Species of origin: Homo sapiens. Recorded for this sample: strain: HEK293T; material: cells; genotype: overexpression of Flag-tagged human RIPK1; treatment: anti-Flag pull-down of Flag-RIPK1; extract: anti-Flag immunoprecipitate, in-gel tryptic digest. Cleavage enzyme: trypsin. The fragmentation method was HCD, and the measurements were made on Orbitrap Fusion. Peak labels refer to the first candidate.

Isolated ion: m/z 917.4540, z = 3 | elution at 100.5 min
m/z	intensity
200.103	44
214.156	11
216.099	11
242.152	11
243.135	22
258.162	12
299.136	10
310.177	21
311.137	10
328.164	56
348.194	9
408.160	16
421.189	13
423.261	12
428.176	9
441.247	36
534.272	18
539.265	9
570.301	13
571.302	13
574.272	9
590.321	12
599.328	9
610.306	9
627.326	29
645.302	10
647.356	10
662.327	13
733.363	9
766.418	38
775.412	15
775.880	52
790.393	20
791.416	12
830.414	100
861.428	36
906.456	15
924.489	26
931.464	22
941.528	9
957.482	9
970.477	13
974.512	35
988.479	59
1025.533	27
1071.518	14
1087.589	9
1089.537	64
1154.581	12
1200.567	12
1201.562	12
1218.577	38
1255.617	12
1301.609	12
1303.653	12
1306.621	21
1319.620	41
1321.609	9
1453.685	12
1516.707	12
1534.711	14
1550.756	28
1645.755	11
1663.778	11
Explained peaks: 310.177 -> y2 +YK; 423.261 -> y3 +L; 570.301 -> y4 +M[Oxidation]; 733.363 -> y5 +Y; 830.414 -> y6 +P; 931.464 -> y7 +T; 988.479 -> y8 +G; 1089.537 -> y9 +T; 1218.577 -> y10 +E; 1319.620 -> y11 +T; 1534.711 -> y13 +SQ; 1663.778 -> y14 +E; 200.103 -> b2 +AQ; 328.164 -> b3 +Q; 441.247 -> b4 +L; 627.326 -> b5 +W; 790.393 -> b6 +Y; 861.428 -> b7 +A; 974.512 -> b8 +I; 1087.589 -> b9 +I; 766.418 -> y6-64; 924.489 -> y8-64; 970.477 -> y8-18; 1025.533 -> y9-64; 1071.518 -> y9-18; 1154.581 -> y10-64; 1200.567 -> y10-18; 1201.562 -> y10-17; 1255.617 -> y11-64; 1301.609 -> y11-18; 1516.707 -> y13-18; 1645.755 -> y14-18; 311.137 -> b3-17; 610.306 -> b5-17; 957.482 -> b8-17; 599.328 -> a5; 214.156 -> int. QL-28; 216.099 -> int. SQ; 242.152 -> int. QL; 243.135 -> int. IE; 348.194 -> int. YAI; 408.160 -> int. PYM[Oxidation]; 421.189 -> int. WYA; 534.272 -> int. LWYA
Interpretation: AQQLWYAIIESQTETGTPYM[Oxidation]LYK (99%)
Modifications: oxidation on M20
Chemical formula: C126H188N28O39S
Precursor mass error: +3.4 ppm
Protein match: Ribonucleoside-diphosphate reductase large subunit (RRM1, P23921)
Protein's organism: Homo sapiens
Order taken from the database: A1-Q2, S11-Q12, Y22-K23